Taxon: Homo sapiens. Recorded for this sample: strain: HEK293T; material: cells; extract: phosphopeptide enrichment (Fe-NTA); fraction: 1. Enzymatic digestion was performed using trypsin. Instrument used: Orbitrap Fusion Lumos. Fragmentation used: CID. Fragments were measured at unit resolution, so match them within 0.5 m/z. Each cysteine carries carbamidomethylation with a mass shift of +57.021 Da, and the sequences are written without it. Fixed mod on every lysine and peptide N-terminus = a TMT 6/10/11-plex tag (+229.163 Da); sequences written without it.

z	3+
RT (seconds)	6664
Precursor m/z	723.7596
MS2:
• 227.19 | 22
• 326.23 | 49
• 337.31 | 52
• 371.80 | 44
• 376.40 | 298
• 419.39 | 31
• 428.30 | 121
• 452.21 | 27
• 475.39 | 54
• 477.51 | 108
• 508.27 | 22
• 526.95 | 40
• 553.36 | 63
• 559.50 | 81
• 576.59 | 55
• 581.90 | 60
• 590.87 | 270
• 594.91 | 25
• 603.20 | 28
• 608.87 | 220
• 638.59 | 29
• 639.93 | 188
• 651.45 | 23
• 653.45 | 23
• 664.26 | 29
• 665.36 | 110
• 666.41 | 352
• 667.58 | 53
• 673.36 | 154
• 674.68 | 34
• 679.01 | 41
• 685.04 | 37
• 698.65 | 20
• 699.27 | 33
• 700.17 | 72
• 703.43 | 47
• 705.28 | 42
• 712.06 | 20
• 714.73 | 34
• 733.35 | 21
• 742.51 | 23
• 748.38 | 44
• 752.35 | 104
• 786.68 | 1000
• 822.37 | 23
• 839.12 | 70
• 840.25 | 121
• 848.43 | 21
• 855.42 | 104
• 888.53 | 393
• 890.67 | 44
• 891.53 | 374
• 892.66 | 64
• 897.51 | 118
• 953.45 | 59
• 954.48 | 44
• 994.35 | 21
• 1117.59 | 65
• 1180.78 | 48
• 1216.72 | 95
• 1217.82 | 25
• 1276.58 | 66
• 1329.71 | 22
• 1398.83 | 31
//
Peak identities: y1+ 376.40 | y2+ 475.39 | y4+ 673.36 | y4++ 337.31 | y5+ 840.25 | y6+ 953.45 | y7++ 526.95 | y9++ 639.93 | y11++ 752.35 | b3+ 553.36 | b4+ 666.41 | b6+ 891.53 | b8+ 1117.59 | b8++ 559.50 | b9+ 1216.72 | b9++ 608.87 | b10+ 1329.71 | b10++ 665.36 | b14++ 897.51 | y5-H3PO4+ 742.51 | y5-H2O+ 822.37 | y5-H3PO4++ 371.80 | y6-H3PO4+ 855.42 | y6-H3PO4++ 428.30 | y9-H3PO4++ 590.87 | y11-H3PO4++ 703.43 | b11-H3PO4+ 1398.83 | b12-H3PO4++ 748.38 | b14-H2O++ 888.53 | y6++ or y7-H3PO4++ 477.51 | b4+ isotope 667.58 | b6+ isotope 892.66 | b9+ isotope 1217.82
Peptide call: PLLLPQPEVLS[+79.9663]PTVK (confidence 99%)
Mods: phosphorylation on S11
Molecular formula: C93[13C]8H172N19[15N]2O28P
Calculated monoisotopic mass: 2168.2627 Da
Mass error: -2.7 ppm
Matched intensity: 65%
Taxon: Homo sapiens
Measured neutral mass: 2168.257 Da